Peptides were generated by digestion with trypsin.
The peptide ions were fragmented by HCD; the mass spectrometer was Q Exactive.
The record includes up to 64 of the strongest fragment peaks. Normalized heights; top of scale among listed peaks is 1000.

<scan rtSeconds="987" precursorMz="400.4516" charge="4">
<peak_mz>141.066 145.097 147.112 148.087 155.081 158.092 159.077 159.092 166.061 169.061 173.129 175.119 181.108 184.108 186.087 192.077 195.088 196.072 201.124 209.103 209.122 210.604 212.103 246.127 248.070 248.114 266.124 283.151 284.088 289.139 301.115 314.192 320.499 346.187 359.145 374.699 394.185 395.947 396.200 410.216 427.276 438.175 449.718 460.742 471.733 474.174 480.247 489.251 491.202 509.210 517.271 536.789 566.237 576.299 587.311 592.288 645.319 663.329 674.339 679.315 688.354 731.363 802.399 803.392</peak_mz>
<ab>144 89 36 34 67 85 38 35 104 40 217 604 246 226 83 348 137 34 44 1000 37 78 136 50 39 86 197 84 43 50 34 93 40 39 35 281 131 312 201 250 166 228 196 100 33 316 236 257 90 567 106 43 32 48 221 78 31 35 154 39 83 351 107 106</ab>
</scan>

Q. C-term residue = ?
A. Arginine (R)

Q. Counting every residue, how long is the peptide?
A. Residue count: 15.

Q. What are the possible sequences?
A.
#1 AHGQDLGTAGSC[Carbamidomethyl]LRR (confidence 99%)

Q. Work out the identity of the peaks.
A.
| m/z | ion |
|---|---|
| 175.119 | y(1) |
| 346.187 | y(5)²⁺ |
| 374.699 | y(6)²⁺ |
| 410.216 | y(7)²⁺ |
| 460.742 | y(8)²⁺ |
| 489.251 | y(9)²⁺ |
| 209.103 | b(2) |
| 266.124 | b(3) |
| 394.185 | b(4) |
| 509.210 | b(5) |
| 679.315 | b(7) |
| 158.092 | y(1)-NH3 |
| 314.192 | y(2)-NH3 |
| 427.276 | y(3)-NH3 |
| 587.311 | y(4)-NH3 |
| 674.339 | y(5)-NH3 |
| 731.363 | y(6)-NH3 |
| 802.399 | y(7)-NH3 |
| 480.247 | y(9)-H2O²⁺ |
| 536.789 | y(10)-H2O²⁺ |
| 248.114 | b(3)-H2O |
| 491.202 | b(5)-H2O |
| 181.108 | a(2) |
| 395.947 | p-H2O⁴⁺ |
| 141.066 | internal GT-H2O |
| 159.077 | internal GT |
| 186.087 | internal GQ |
| 195.088 | internal HG |
| 248.070 | internal SC[Carbamidomethyl] |
| 301.115 | internal GQD |
| 438.175 | internal HGQD |
| 396.200 | p-H2O⁴⁺+i |

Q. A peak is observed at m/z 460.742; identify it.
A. The peak at m/z 460.742 is y(8)²⁺: the last 8 residues (TAGSCLRR), charge 2+.